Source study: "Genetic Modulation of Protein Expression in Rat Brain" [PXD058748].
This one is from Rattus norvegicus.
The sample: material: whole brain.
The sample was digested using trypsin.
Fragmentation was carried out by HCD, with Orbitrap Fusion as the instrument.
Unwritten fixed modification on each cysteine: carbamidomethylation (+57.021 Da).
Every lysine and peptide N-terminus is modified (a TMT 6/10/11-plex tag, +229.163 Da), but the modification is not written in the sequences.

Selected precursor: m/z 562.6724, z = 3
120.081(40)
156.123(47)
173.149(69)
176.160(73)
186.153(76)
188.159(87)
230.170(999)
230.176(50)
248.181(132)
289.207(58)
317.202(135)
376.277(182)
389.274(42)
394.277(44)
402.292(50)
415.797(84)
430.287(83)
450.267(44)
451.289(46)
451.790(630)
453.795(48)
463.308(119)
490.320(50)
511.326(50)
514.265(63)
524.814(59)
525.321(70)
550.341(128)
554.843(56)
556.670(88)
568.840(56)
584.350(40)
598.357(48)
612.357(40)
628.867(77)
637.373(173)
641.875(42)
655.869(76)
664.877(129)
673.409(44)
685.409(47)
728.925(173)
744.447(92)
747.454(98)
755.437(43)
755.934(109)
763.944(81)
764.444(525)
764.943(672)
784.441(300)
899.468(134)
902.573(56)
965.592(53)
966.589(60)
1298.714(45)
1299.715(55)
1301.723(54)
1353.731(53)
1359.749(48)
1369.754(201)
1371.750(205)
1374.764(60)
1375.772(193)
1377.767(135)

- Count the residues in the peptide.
  A total of 9 residues.

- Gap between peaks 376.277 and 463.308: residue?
  The peaks are 87.031 apart, matching serine (S) with residue mass 87.032.

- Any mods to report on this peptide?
  No, none.

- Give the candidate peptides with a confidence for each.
  1. SLKDFSSSK - secure, 99%

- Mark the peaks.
  120.08,imm F
230.17,tag ion
289.21,a1
317.20,b1
376.28,y1
394.28,b3 2+
402.29,a2
430.29,b2
451.79,b4 2+
463.31,y2
525.32,b5 2+
550.34,y3
556.67,parent-H2O 3+
568.84,b6 2+
612.36,b7 2+
628.87,y7 2+
637.37,y4
655.87,b8 2+
685.41,y8 2+
784.44,y5
899.47,y6
902.57,b4

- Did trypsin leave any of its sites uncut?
  1 found, after K3.

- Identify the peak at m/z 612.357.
  m/z 612.357 is b7 2+: the first 7 residues (SLKDFSS), charge 2+.